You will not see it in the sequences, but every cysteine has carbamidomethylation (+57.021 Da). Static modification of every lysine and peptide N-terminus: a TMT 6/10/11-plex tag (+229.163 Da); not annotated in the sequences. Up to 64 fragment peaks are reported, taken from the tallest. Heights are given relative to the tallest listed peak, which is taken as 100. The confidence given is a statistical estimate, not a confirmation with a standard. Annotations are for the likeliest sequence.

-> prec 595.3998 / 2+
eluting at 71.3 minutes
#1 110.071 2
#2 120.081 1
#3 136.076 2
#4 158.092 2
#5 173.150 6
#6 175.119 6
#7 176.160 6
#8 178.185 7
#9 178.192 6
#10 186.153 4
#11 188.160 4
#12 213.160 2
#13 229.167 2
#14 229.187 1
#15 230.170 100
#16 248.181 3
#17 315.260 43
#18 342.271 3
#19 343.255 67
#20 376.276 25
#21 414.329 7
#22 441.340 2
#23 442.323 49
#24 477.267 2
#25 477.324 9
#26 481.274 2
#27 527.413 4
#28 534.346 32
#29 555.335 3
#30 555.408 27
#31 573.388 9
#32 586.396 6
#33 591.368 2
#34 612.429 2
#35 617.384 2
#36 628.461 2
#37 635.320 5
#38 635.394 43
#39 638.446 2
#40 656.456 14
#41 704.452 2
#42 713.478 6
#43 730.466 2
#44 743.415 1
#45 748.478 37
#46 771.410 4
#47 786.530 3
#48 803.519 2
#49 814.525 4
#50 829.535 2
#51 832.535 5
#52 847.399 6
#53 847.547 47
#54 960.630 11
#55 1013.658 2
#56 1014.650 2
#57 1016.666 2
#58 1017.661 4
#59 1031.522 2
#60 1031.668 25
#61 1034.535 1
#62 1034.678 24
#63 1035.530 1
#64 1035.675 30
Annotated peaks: y1 +K at 376.276 | y2 +T at 477.324 | y3 +G at 534.346 | y4 +T at 635.394 | y5 +L at 748.478 | y6 +V at 847.547 | b1 +I at 343.255 | b2 +V at 442.323 | b3 +L at 555.408 | b4 +T at 656.456 | b5 +G at 713.478 | b6 +T at 814.525 | y4-H2O at 617.384 | y5-H2O at 730.466 | y6-H2O at 829.535 | b4-H2O at 638.446 | a1 at 315.260 | a2 at 414.329 | a3 at 527.413 | a4 at 628.461 | a6 at 786.530 | parent-H2O^2+ at 586.396 | int. VL at 213.160 | whole tag at 230.170
Sequence: IVLTGTK
Chance of being right: 0.99
Other contenders: none close
Mods: only the fixed ones | Monoisotopic mass: 1188.7848 Da | Matched intensity: 72% | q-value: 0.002 | Source protein: Perilipin-4 (PLIN4, Q96Q06) | Observed mass: 1188.785 Da

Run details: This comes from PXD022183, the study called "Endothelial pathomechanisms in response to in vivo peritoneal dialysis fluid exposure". The sample is from Homo sapiens. Proteins were proteolysed with trypsin. These are HCD spectra acquired on Q Exactive.